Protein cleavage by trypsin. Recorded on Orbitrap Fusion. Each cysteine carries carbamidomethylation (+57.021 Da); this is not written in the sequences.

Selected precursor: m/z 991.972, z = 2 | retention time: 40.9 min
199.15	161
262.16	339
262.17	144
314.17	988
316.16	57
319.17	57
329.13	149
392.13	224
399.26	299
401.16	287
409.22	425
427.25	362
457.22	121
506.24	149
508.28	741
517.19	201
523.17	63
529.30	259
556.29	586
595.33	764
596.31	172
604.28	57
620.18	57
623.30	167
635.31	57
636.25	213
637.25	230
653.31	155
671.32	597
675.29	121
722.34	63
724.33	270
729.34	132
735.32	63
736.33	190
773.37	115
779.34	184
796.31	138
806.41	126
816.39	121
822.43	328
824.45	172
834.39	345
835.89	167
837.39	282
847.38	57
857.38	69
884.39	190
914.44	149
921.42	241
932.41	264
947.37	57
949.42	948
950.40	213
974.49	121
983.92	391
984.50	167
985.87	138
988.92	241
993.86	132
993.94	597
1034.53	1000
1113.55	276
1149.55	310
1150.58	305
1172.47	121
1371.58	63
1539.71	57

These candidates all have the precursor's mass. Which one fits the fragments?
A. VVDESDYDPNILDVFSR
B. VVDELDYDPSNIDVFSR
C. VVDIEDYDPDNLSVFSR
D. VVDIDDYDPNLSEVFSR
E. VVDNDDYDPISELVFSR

Answer: C (VVDIEDYDPDNLSVFSR). Looking at matched b and y ions, we get 4 for A, 10 for B, 13 for C, 5 for D and 4 for E.

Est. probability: 0.99
Explained peaks:
  262.16 y2
  314.17 b3
  409.22 y3
  427.25 b4
  508.28 y4
  523.17 internal EDYD
  556.29 b5
  595.33 y5
  653.31 b6-H2O
  671.32 b6
  816.39 b7-H2O
  822.43 y7
  834.39 b7
  884.39 y15-NH3^2+
  921.42 a8
  949.42 b8
  1034.53 y9
  1149.55 y10
  1371.58 b12-NH3